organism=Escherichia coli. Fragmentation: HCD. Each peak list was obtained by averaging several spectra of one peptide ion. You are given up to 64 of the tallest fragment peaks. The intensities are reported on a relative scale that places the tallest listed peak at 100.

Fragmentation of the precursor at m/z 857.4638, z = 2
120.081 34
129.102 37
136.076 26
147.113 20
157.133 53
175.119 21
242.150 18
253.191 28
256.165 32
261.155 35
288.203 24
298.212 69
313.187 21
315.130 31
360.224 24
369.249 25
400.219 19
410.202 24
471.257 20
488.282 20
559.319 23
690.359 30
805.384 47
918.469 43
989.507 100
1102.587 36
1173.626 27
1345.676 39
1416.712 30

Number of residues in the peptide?
17 residues.

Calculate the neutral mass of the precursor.
In daltons, 1712.913, from (m/z − 1.00728) × 2.

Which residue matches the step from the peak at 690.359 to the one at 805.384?
Delta = 115.025; match: aspartate (D) (residue mass 115.027).

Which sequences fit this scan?
LAIAGDAIAIDMAQVNK (confidence 99%)

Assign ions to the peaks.
989.507 y9, 298.212 b3, 157.133 a2, 805.384 y7, 918.469 y8, 1345.676 y13, 129.102 y1-H2O, 1102.587 y10, 261.155 y2, 256.165 int AIA, 315.130 int AGDA, 690.359 y6, 1416.712 y14, 1173.626 y11, 369.249 b4, 360.224 y3, 559.319 y5, 313.187 int AIAG, 471.257 y4-NH3, 488.282 y4, 147.113 y1, 242.150 int IAG

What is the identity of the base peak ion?
Identity of m/z 989.507: y9 - the last 9 residues (AIDMAQVNK), charge 1+.